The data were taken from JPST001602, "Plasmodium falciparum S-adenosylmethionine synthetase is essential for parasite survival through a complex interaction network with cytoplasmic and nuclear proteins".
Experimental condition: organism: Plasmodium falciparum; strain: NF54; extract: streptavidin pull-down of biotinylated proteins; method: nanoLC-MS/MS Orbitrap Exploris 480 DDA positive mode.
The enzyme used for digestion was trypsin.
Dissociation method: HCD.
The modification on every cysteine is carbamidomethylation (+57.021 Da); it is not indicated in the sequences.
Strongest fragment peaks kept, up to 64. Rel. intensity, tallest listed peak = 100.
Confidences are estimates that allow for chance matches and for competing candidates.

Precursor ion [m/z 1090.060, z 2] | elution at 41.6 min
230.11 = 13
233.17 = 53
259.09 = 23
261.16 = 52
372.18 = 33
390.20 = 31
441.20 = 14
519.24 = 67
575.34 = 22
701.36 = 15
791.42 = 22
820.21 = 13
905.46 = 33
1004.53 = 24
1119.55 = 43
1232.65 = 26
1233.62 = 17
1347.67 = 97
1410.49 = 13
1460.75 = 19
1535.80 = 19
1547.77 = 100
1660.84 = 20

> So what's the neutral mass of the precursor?
The calculation (m/z − 1.00728) × 2 returns 2178.105 Da.

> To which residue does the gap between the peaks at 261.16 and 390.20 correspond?
Taking the difference yields 129.04, in agreement with glutamate (E), residue mass 129.04.

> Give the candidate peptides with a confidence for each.
#1 FLEEISIDIDVNSESDLLK (99%)

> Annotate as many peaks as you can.
a2 233.17
int(EE) 259.09
b2 261.16
int(LEE) 372.18
b3 390.20
b4 519.24
y5 575.34
b6-H2O 701.36
y7 791.42
y8 905.46
y9 1004.53
y10 1119.55
y11 1232.65
y12 1347.67
y13 1460.75
y14 1547.77
y15 1660.84

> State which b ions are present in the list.
b2, b3 and b4.

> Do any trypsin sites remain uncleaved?
Zero.